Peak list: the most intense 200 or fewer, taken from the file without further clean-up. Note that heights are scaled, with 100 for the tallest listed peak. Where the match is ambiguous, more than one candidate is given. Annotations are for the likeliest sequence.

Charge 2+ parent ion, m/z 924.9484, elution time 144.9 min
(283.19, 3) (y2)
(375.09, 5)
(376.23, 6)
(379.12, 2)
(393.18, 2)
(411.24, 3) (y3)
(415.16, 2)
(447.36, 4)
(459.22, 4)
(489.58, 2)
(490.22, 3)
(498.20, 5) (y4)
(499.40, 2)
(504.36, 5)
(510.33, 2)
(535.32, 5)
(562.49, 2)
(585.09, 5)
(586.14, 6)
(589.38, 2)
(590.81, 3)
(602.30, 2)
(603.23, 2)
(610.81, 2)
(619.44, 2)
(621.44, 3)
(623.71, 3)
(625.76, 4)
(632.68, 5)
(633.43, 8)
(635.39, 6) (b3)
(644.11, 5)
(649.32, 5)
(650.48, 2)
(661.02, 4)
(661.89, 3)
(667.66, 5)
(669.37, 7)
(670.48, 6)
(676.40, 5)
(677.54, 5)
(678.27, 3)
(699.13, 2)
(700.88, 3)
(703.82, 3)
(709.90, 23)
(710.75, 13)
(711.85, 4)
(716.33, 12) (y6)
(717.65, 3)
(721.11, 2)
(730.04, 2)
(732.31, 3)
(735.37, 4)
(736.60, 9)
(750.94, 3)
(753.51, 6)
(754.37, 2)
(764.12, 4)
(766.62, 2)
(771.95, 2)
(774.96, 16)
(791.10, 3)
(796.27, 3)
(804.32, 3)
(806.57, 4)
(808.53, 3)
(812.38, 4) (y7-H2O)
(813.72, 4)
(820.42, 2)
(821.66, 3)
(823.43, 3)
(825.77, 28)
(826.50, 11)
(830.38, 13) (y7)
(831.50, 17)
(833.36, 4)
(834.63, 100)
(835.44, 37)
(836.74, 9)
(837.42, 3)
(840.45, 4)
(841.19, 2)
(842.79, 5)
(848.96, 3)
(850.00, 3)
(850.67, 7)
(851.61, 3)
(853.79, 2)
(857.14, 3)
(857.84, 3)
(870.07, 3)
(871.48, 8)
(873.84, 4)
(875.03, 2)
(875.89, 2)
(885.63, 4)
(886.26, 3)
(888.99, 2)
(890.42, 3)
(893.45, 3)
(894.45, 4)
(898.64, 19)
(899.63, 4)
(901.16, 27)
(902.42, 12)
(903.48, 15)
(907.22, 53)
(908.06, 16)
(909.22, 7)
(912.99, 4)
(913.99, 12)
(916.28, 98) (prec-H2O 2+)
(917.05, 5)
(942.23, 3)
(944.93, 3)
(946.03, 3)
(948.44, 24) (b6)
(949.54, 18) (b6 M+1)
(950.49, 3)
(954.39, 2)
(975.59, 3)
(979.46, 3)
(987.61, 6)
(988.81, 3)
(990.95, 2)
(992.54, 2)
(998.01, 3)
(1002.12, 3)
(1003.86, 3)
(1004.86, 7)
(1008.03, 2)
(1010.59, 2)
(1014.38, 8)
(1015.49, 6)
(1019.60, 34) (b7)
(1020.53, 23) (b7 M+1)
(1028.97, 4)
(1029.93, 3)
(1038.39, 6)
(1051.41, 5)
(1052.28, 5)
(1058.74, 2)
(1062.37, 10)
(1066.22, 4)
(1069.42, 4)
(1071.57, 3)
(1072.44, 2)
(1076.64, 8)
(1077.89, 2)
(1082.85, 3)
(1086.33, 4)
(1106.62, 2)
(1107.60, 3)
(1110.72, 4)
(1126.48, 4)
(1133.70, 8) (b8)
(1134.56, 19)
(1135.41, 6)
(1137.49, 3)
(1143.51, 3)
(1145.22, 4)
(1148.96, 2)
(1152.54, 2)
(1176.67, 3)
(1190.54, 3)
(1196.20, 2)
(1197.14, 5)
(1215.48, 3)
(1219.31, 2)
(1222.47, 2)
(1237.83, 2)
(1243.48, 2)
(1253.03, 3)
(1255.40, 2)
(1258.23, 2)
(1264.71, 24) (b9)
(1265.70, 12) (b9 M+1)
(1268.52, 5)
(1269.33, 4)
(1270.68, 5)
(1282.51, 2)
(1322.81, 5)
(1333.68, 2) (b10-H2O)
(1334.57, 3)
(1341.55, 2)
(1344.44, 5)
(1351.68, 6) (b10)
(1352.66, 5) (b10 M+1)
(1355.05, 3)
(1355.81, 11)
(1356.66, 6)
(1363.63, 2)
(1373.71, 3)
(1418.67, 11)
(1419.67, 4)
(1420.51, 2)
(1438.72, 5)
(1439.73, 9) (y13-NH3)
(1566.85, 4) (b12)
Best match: [+229.1629]-YIEEALANMSSQTY
Match confidence: 0.99
Calculated monoisotopic mass: 1847.8814 Da | Error: +0.4 ppm | Matched intensity: 23% | Bond coverage: 8 of 13 | Protein: Antiviral innate immune response effector IFIT1 (IFIT1, P09914) | Measured neutral mass: 1847.882 Da | Residues whose order the peaks leave open: Y1-E3, E4-L6, T13-Y14

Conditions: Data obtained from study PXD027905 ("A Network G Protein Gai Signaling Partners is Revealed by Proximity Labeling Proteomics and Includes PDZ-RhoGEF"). Organism: Homo sapiens. Enzyme: trypsin. Run on Orbitrap Fusion, fragmented with CID. Fragment tolerance: 0.5 m/z.